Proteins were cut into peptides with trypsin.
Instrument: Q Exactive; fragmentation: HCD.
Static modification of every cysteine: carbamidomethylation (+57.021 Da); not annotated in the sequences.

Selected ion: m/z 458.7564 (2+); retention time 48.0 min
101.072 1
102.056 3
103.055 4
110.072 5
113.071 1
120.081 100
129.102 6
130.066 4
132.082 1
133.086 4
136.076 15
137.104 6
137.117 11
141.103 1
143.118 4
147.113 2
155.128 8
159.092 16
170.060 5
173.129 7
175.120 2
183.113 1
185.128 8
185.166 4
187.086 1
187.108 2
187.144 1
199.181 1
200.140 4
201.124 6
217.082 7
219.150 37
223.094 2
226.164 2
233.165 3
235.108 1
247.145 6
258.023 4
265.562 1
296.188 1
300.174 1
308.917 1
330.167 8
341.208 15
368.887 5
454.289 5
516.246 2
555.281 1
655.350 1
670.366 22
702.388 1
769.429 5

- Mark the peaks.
  155.128 = y1 +K[Label:13C(6)15N(2)], 341.208 = y2 +W, 454.289 = y3 +L, 670.366 = y5 +SE, 769.429 = y6 +V, 247.145 = b2 +FV, 137.117 = y1-18, 219.150 = a2, 187.108 = int(VS), 217.082 = int(SE), 300.174 = int(LW), 330.167 = int(SEL), 516.246 = int(SELW), 102.056 = imm(E), 120.081 = imm(F), 159.092 = imm(W)

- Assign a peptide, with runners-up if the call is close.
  {"FVSELWK[Label:13C(6)15N(2)]": 0.98}

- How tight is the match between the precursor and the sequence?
  We calculate m/z 458.7546, so the error is +4.0 ppm.

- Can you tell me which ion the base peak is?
  m/z: 120.081 | Ion: imm(F) | Description: the immonium ion of phenylalanine